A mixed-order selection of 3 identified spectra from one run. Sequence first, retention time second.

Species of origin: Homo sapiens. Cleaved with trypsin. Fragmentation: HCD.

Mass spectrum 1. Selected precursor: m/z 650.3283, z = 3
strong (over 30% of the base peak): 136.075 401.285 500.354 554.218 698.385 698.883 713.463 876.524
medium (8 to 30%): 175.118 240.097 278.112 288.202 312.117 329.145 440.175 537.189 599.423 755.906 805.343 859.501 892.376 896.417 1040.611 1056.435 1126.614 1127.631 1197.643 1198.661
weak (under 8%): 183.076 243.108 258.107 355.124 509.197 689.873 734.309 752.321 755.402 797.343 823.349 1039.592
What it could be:
* [Gln->pyro-Glu]-QAEQNPTASYYNVVLLR - 99%
Labelled peaks:
y1 175.118
y2 288.202
y3 401.285
y4 500.354
y5 599.423
y6 713.463
y7 876.524
y8 1039.592
y9 1126.614
y12^2 698.385
y13^2 755.402
b2 183.076
b3 312.117
b4 440.175
b5 554.218
b7 752.321
b8 823.349
y7-NH3 859.501
y12-NH3^2 689.873
b5-NH3 537.189
b7-H2O 734.309
b8-H2O 805.343
b9-H2O 892.376
internal EQ-H2O 240.097
internal QN 243.108
internal EQ 258.107
internal YN 278.112
internal AEQ 329.145
immonium Y 136.075
y12^2+i 698.883
y13^2+i 755.906
RT (min): 59.9

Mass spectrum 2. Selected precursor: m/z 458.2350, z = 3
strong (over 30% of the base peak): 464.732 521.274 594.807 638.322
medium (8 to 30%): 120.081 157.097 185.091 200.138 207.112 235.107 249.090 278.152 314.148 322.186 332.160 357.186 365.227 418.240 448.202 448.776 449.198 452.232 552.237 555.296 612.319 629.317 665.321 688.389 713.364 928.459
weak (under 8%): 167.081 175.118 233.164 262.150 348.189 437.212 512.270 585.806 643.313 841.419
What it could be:
* PSFLSQTGHGVSR - 99%
Labelled peaks:
y1 175.118
y2 262.150
y4 418.240
y5 555.296
y5^2 278.152
y6 612.319
y7 713.364
y7^2 357.186
y8 841.419
y9 928.459
y9^2 464.732
y10^2 521.274
y11^2 594.807
y12^2 638.322
b2 185.091
b3 332.160
y10-H2O^2 512.270
y11-H2O^2 585.806
y12-H2O^2 629.317
b2-H2O 167.081
b3-H2O 314.148
a2 157.097
parent-H2O^3 452.232
internal SF-CO 207.112
internal SF 235.107
internal SFL 348.189
immonium F 120.081
RT (min): 37.0

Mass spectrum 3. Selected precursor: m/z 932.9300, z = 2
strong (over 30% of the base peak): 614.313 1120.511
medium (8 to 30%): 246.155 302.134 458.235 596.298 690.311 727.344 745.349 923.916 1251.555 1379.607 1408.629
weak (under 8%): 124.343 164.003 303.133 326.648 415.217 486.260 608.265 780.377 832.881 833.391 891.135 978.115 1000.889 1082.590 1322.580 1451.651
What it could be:
* AETLAGAMPNEAGGHPDAR - 99%
Labelled peaks:
y2 246.155
y4 458.235
y8 780.377
y11 1120.511
y12 1251.555
y13 1322.580
y14 1379.607
y14^2 690.311
y17^2 832.881
b3 302.134
b4 415.217
b5 486.260
b7 614.313
b8 745.349
b7-H2O 596.298
b8-H2O 727.344
parent-H2O^2 923.916
y17^2+i 833.391
RT (min): 35.9